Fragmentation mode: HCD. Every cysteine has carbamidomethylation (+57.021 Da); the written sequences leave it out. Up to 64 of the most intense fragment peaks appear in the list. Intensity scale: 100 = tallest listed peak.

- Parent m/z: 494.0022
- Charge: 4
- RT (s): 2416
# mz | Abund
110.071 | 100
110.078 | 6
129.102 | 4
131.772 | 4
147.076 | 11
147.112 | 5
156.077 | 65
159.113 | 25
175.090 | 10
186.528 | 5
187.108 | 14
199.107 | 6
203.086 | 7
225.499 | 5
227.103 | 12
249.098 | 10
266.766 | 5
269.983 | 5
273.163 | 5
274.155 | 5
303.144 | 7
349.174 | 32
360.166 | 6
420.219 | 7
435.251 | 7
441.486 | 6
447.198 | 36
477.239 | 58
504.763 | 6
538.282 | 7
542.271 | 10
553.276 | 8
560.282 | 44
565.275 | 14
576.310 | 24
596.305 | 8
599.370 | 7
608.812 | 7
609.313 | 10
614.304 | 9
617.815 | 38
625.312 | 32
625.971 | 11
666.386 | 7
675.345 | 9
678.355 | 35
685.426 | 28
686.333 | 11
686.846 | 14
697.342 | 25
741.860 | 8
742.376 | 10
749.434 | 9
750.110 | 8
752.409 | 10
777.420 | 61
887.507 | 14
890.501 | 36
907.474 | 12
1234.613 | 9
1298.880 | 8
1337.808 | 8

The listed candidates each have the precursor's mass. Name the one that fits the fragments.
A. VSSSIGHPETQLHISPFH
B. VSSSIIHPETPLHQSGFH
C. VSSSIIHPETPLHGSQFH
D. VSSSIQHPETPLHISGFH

Candidate D: VSSSIQHPETPLHISGFH.

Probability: 99%
What each peak is: 110.071 is H immonium | 156.077 is y1 | 159.113 is a2 | 187.108 is b2 | 199.107 is int. TP | 227.103 is int. PE | 303.144 is y2 | 349.174 is y6^2 | 360.166 is y3 | 447.198 is y4 | 504.763 is y9^2 | 538.282 is y14^3 | 542.271 is y5-H2O | 560.282 is y5 | 596.305 is y16^3 | 608.812 is y11-H2O^2 | 609.313 is y11-H2O^2 13C | 617.815 is y11^2 | 625.312 is y17^3 | 675.345 is int. PETPLH | 697.342 is y6 | 741.860 is y13-NH3^2 | 907.474 is y8 | 1234.613 is y11